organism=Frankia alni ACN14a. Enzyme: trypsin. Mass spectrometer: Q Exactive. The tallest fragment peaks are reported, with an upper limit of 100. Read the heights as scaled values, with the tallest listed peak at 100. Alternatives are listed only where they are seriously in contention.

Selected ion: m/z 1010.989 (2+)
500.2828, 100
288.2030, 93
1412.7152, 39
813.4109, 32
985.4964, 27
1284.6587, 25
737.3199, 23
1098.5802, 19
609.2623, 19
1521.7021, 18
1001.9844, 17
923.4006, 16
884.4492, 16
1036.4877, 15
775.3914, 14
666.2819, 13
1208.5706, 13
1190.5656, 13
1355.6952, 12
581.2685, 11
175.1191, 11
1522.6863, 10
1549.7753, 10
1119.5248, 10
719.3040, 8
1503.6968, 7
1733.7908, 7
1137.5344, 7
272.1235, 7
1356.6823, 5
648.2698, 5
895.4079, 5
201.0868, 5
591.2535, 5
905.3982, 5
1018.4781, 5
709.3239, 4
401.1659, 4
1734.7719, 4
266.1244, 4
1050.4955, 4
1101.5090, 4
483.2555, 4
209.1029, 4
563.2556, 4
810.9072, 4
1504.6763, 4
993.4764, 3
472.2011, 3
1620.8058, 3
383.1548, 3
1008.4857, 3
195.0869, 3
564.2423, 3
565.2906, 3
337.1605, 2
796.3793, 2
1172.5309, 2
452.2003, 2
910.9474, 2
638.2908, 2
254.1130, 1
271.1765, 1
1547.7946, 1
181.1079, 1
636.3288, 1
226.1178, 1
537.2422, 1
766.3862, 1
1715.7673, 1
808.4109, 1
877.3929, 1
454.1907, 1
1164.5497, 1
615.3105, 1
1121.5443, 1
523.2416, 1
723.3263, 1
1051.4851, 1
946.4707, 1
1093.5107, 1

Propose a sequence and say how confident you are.
EAAEAHGAWLTAPTDPDLR
Certainty: 99%
Could also be: none

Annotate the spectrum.
y1 at 175.1191; y2 at 288.2030; y4 at 500.2828; y5 at 615.3105; y7 at 813.4109; y8 at 884.4492; y9 at 985.4964; y10 at 1098.5802; y11 at 1284.6587; y12 at 1355.6952; y13 at 1412.7152; y14 at 1549.7753; y14++ at 775.3914; y15 at 1620.8058; y15++ at 810.9072; y17++ at 910.9474; y18++ at 946.4707; b2 at 201.0868; b3 at 272.1235; b4 at 401.1659; b5 at 472.2011; b6 at 609.2623; b7 at 666.2819; b8 at 737.3199; b9 at 923.4006; b10 at 1036.4877; b11 at 1137.5344; b12 at 1208.5706; b15 at 1521.7021; b17 at 1733.7908; y2-NH3 at 271.1765; y4-NH3 at 483.2555; y7-NH3 at 796.3793; y14-H2O++ at 766.3862; b3-H2O at 254.1130; b4-H2O at 383.1548; b5-H2O at 454.1907; b6-H2O at 591.2535; b7-H2O at 648.2698; b8-H2O at 719.3040; b9-H2O at 905.3982; b10-H2O at 1018.4781; b11-H2O at 1119.5248; b12-H2O at 1190.5656; b15-H2O at 1503.6968; b17-H2O at 1715.7673; a6 at 581.2685; a7 at 638.2908; a8 at 709.3239; a9 at 895.4079; a10 at 1008.4857; p-H2O++ at 1001.9844; internal AH-CO at 181.1079; internal HG at 195.0869; internal AH at 209.1029; internal AHG at 266.1244; internal AHGA at 337.1605